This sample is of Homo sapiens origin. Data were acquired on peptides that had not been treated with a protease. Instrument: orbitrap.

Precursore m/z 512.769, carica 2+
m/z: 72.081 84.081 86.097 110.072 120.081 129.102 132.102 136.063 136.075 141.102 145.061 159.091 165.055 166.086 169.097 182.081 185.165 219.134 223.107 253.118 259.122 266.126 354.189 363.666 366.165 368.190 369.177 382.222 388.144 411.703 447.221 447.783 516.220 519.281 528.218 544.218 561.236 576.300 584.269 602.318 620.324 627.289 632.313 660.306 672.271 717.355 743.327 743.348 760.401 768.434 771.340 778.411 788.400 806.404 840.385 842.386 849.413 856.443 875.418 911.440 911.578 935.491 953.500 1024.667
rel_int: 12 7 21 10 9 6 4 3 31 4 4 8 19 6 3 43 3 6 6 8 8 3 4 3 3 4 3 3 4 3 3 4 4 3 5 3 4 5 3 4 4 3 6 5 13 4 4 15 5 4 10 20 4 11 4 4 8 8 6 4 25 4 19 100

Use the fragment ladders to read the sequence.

Neutral precursor mass: 1023.523 Da, from m/z 512.769 at charge 2+.

y ladder, read from the C-terminal end, beginning with water plus a proton (19.018):
y1 132.102: +113.084 = L/I
y2 219.134: +87.032 = S
y? 856.443: +637.309 = a gap of unknown composition
y? 953.500: +97.057 = P
What remains between the final y ion and the whole peptide (MH+)? 71.03 = A

From the N-terminus, the b series, with one proton (1.007) as its origin:
b2 169.097: +168.090 = a mass that would fit A + P
b4 382.222: +213.125 = a mass that would fit G + R, or N + V
b5 519.281: +137.059 = H
b6 620.324: +101.043 = T
b7 806.404: +186.080 = W
From the final b ion to the whole peptide (MH+ minus water): 200.12 = a mass that would fit L/I + S, or T + V

These steps get as far as AP[gap 213.125]HTWSL, leaving the gaps open. L = Leu or Ile.

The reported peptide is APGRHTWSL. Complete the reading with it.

The gap of 213.125 is GR, calculated 213.123.
The peptide's calculated mass is 1023.525 Da.

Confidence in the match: near certain
Peak labels:
86.097 → imm L/I
110.072 → imm H
132.102 → y_1
141.102 → a_2
159.091 → imm W
169.097 → b_2
219.134 → y_2
382.222 → b_4
447.221 → b_8++
519.281 → b_5
602.318 → b_6-H2O
620.324 → b_6
778.411 → a_7
788.400 → b_7-H2O
806.404 → b_7
856.443 → y_7
875.418 → b_8-H2O
935.491 → y_8-H2O
953.500 → y_8